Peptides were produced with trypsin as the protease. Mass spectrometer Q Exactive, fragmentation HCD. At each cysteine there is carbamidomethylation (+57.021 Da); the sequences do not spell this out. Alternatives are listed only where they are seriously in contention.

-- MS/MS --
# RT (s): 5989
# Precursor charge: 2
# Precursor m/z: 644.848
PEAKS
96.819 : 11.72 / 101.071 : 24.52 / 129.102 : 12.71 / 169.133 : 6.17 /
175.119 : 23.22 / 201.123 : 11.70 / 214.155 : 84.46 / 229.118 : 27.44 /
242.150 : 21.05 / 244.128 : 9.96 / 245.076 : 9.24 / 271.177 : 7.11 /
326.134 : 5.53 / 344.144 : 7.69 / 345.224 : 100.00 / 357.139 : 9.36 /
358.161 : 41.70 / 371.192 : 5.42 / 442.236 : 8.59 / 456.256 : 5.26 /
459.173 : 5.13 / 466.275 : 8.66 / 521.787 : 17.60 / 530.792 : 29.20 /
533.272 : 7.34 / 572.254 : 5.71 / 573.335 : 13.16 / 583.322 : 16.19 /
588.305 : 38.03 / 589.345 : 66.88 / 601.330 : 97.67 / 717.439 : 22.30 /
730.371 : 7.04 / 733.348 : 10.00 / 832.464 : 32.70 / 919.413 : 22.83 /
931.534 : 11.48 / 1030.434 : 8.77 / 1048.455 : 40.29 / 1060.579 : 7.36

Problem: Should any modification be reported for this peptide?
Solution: No.

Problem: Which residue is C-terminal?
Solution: Arginine [R].

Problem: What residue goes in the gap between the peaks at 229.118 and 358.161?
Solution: Between the peaks lies a gap of 129.043, matching glutamate (E), for which the residue mass is 129.043.

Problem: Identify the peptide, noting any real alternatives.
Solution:
* IDEVDKPGFIR (confidence 99%)

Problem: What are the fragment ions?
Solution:
589.35	y5
358.16	b3
588.31	y10++
832.46	y7
530.79	y9++
229.12	b2
175.12	y1
717.44	y6
521.79	y9-H2O++
201.12	a2
931.53	y8
466.28	y8++
344.14	int. DEV
1060.58	y9
271.18	y2-NH3
572.25	b5
326.13	int. DEV-H2O
459.17	int. DEVD